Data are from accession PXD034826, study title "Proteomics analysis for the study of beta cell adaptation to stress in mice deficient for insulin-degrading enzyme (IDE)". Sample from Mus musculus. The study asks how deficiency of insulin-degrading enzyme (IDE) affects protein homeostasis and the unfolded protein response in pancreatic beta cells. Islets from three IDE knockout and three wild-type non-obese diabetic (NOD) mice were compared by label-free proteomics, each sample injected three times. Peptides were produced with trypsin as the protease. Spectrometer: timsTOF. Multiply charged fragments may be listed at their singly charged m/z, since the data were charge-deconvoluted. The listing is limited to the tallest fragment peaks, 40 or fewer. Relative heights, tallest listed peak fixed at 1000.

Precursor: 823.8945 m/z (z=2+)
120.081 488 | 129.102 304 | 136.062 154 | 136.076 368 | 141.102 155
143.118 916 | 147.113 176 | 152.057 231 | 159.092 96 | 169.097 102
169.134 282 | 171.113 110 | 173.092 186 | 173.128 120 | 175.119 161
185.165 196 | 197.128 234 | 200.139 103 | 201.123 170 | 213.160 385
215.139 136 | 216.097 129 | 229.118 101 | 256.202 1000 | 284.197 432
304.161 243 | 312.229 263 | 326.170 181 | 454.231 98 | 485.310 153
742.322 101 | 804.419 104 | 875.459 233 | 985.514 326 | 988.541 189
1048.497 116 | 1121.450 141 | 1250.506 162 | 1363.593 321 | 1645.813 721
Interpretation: [+57.0215]-LLLEYTDTSYEDK
How sure: 80%
Neutral mass: 1645.774 Da
Annotated peaks:
ion	m/z
y1-H2O+	129.102
immonium Y	136.076
a1+	143.118
y1+	147.113
b1+	171.113
a2+	256.202
b2+	284.197
y6+	742.322
y10+	1250.506
y11+	1363.593